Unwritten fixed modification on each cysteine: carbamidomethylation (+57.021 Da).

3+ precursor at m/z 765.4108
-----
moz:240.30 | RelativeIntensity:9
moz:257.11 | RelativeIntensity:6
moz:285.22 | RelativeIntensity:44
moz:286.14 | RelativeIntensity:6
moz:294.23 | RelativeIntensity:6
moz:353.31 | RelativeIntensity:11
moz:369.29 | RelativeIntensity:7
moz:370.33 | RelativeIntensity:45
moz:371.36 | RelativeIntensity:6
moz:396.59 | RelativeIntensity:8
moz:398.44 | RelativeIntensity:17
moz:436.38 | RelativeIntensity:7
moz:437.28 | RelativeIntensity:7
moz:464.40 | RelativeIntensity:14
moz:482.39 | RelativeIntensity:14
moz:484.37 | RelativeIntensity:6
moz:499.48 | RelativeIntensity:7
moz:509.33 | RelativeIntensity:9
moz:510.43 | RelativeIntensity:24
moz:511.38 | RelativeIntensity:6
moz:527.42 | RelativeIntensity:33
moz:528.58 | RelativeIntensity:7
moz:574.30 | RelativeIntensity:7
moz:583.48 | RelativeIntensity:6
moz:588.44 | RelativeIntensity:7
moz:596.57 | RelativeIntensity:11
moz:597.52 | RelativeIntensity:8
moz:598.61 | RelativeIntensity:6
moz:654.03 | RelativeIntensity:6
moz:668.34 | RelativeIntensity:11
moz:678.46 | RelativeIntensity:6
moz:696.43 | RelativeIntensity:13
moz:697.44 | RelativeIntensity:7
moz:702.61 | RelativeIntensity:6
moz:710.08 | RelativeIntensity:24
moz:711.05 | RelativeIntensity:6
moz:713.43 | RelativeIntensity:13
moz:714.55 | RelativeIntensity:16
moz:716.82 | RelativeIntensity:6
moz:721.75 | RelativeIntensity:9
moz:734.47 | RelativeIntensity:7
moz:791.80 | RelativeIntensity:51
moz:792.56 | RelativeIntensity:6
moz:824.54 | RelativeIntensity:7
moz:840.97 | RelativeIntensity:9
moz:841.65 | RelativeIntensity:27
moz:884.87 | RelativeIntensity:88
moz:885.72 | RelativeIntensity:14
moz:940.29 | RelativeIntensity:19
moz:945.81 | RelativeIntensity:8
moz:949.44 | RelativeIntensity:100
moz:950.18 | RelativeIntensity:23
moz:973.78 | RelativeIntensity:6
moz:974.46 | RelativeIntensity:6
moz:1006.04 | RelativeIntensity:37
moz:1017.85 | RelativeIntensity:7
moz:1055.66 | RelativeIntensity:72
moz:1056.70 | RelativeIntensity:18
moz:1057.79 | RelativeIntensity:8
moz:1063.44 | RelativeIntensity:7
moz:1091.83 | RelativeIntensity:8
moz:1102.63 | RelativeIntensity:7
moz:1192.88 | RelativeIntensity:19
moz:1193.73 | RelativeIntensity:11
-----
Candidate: LGNLESVYIIHPEDVAHLFK
Assignment confidence: 99%
Modifications: none | Theoretical neutral mass: 2293.2107 Da | Bond coverage: 9 of 19 | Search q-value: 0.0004
Assignments:
mz,ion
285.22,b3
294.23,y2
370.33,a4
398.44,b4
509.33,b5-H2O
510.43,b5-NH3
511.38,b5-NH3 isotope
527.42,b5
696.43,b7-NH3 or y6-H2O
710.08,y12^2
713.43,b7
714.55,y6
791.80,y13^2
884.87,y15^2
940.29,y16-H2O^2
949.44,y16^2
1006.04,y17^2
1055.66,y9
1056.70,y9 isotope
1102.63,b10

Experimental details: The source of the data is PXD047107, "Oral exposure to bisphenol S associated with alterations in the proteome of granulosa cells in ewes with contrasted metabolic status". The specimen is from Ovis aries. Sample conditions: strain: Ile-de-France; material: granulosa cells from preovulatory follicles; fraction: gel band 3. Digest: trypsin. These spectra were measured on LTQ Orbitrap Velos. Low-resolution MS/MS; allow 0.5 m/z on fragment masses.